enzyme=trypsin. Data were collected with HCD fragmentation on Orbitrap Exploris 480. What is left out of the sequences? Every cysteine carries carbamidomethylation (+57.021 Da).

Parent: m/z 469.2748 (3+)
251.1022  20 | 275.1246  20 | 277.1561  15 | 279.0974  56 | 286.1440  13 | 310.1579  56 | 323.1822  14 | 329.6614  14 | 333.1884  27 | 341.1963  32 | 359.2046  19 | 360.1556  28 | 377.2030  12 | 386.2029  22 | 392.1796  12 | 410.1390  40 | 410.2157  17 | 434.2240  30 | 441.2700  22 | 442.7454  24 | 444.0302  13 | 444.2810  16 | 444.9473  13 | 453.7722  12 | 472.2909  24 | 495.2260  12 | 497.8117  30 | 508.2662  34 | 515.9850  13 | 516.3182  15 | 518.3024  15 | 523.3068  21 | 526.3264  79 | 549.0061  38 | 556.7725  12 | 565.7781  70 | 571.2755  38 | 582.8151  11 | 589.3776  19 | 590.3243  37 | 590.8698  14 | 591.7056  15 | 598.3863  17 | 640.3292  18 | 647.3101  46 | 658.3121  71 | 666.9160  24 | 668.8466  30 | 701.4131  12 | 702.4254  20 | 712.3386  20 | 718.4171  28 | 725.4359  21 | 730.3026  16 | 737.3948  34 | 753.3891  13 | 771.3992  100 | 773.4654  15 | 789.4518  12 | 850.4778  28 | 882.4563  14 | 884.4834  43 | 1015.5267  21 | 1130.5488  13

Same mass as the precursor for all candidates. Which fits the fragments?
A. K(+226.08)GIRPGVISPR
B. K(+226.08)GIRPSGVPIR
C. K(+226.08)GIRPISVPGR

Answer: A (K(+226.08)GIRPGVISPR).

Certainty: highly likely
Assigned peaks:
359.20 y(3)
472.29 y(4)
725.44 y(7)
441.27 y(8)^2
497.81 y(9)^2
526.33 y(10)^2
341.20 b(4)^2
508.27 b(3)-NH3